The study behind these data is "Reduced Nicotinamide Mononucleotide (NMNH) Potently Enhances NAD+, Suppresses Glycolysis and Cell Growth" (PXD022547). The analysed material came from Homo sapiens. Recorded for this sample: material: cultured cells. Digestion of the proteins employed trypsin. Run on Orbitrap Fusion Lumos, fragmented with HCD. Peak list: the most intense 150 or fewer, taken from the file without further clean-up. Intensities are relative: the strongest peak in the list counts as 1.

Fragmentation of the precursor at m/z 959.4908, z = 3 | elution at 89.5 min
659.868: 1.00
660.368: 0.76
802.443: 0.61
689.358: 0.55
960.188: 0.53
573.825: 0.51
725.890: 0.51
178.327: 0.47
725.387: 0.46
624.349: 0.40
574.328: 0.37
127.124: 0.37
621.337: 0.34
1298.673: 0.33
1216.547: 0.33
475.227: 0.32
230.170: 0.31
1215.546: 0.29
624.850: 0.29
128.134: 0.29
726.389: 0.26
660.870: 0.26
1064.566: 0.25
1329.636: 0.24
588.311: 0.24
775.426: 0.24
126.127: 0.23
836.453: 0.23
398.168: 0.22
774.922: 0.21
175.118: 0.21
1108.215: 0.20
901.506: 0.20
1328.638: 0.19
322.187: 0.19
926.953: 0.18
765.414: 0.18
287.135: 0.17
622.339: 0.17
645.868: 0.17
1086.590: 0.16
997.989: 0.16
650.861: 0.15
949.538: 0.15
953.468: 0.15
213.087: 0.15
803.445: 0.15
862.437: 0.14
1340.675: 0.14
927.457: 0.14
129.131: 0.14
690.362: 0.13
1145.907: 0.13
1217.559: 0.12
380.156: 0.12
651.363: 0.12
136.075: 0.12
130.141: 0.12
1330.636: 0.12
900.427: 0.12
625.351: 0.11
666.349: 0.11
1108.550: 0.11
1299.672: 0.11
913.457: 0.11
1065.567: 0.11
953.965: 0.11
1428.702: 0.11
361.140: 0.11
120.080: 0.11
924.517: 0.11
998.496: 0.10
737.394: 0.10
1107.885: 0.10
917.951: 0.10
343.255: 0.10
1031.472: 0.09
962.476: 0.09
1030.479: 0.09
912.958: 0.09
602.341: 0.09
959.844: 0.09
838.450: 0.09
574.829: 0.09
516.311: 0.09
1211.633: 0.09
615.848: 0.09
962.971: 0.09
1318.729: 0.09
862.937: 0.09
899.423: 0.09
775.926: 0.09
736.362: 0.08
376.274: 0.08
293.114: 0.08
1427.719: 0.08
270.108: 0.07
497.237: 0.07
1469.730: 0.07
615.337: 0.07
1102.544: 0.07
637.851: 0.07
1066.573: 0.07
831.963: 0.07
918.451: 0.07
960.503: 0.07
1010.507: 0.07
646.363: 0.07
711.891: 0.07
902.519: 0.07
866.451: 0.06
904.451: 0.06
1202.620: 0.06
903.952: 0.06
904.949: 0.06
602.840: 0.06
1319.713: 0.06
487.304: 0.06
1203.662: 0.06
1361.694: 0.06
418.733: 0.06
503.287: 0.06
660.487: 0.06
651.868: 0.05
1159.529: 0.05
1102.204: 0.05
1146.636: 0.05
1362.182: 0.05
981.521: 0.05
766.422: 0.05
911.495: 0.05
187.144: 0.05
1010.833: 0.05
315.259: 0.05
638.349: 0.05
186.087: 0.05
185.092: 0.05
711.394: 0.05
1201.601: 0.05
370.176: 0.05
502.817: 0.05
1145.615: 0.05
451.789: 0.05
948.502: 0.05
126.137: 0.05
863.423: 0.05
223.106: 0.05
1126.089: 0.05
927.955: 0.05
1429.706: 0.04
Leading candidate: (+229.16)-AAASSSPERSYELPDGQVITIGNER 90%
Modifications: a TMT 6/10/11-plex tag on the N-terminus | Molecular formula: C119[13C]4H199N34[15N]O44 | Intensity explained: 21% | Protein: Beta-actin-like protein 2 (ACTBL2, Q562R1) | Residues: 231-255 | Organism: Homo sapiens | Stretches of unproven order: A1-L13, P14-Q17, G22-E24
Identified fragments: [(126.127, "reporter ion"), (126.137, "reporter ion"), (127.124, "reporter ion"), (128.134, "reporter ion"), (129.131, "reporter ion"), (130.141, "reporter ion"), (136.075, "Imm-Y"), (175.118, "y1"), (230.170, "cleaved tag"), (287.135, "y2-NH3"), (475.227, "y4"), (588.311, "y5"), (689.358, "y6"), (690.362, "y6 isotope"), (802.443, "y7"), (803.445, "y7 isotope"), (901.506, "y8"), (1298.673, "y12"), (1299.672, "y12 isotope")]